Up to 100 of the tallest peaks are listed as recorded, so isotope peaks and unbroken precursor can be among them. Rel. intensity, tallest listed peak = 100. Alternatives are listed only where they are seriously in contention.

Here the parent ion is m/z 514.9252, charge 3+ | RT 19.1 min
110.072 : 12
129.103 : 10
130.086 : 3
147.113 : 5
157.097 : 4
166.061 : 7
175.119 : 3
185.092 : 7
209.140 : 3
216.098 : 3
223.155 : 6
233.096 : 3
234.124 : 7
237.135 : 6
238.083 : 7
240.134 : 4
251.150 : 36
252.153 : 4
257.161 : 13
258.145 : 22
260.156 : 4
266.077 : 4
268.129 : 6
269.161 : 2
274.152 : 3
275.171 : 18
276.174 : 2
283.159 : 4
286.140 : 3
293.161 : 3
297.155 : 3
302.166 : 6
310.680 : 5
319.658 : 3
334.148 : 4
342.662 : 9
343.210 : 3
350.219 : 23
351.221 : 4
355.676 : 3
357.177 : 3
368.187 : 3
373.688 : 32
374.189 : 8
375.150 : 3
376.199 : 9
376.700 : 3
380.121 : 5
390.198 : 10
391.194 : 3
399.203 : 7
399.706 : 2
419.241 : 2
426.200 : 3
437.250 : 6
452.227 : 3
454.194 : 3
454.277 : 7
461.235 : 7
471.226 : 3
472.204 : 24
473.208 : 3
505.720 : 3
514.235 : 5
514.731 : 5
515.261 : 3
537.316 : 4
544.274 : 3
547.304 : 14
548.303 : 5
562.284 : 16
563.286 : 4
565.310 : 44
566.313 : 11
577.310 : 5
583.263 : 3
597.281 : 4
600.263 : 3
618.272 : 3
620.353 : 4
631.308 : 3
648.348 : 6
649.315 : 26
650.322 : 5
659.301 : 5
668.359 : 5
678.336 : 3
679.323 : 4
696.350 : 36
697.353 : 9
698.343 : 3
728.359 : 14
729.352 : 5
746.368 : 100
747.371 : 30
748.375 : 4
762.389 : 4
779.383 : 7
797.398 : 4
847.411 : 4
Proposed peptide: LHVSQMTPSTADQK, 0.99
Modifications: none; Formula: C64H107N19O23S; Precursor mass error: +1.9 ppm; Share of listed intensity explained: 81%; Backbone bonds with an ion: 12 of 13; Source protein: Aminopeptidase N (pepN, A0A6L9JHA6); Residues: 463-476; Measured neutral mass: 1541.754 Da; Order taken from the database: L1-H2
Peak identities:
m/z 110.07: immonium H
m/z 129.10: y1-H2O
m/z 130.09: y1-NH3
m/z 147.11: y1
m/z 157.10: internal-PS-CO
m/z 185.09: internal-PS
m/z 209.14: internal-HV-CO
m/z 216.10: internal-SQ
m/z 223.16: a2
m/z 233.10: internal-MT
m/z 237.14: internal-HV
m/z 251.15: b2
m/z 252.15: b2 M+1
m/z 257.16: y2-H2O
m/z 258.15: y2-NH3
m/z 268.13: internal-TPS-H2O
m/z 274.15: b5-H2O(2+)
m/z 275.17: y2
m/z 276.17: y2 M+1
m/z 283.16: b5(2+)
m/z 286.14: internal-TPS
m/z 350.22: b3
m/z 351.22: b3 M+1
m/z 357.18: internal-PSTA
m/z 373.69: y7(2+)
m/z 374.19: y7(2+) M+1
m/z 375.15: internal-STAD
m/z 390.20: y3
m/z 399.20: b7(2+)
m/z 399.71: b7(2+) M+1
m/z 419.24: b4-H2O
m/z 437.25: b4
m/z 452.23: internal-HVSQ
m/z 461.24: y4
m/z 472.20: internal-PSTAD
m/z 473.21: internal-PSTAD M+1
m/z 537.32: a5
m/z 544.27: y5-H2O
m/z 547.30: b5-H2O
m/z 548.30: b5-H2O M+1
m/z 562.28: y5
m/z 563.29: y5 M+1
m/z 565.31: b5
m/z 566.31: b5 M+1
m/z 597.28: y11(2+)
m/z 600.26: internal-PSTADQ
m/z 631.31: y6-H2O
m/z 649.32: y6
m/z 650.32: y6 M+1
m/z 668.36: a6
m/z 678.34: b6-H2O
m/z 679.32: b6-NH3
m/z 696.35: b6
m/z 697.35: b6 M+1
m/z 728.36: y7-H2O
m/z 729.35: y7-H2O M+1
m/z 746.37: y7
m/z 747.37: y7 M+1
m/z 748.38: y7 M+2
m/z 779.38: b7-H2O
m/z 797.40: b7
m/z 847.41: y8

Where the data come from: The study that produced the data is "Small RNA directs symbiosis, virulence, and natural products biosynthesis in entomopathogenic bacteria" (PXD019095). The sample is from Photorhabdus laumondii. The digesting enzyme was trypsin. Mass spectrometer: Q Exactive.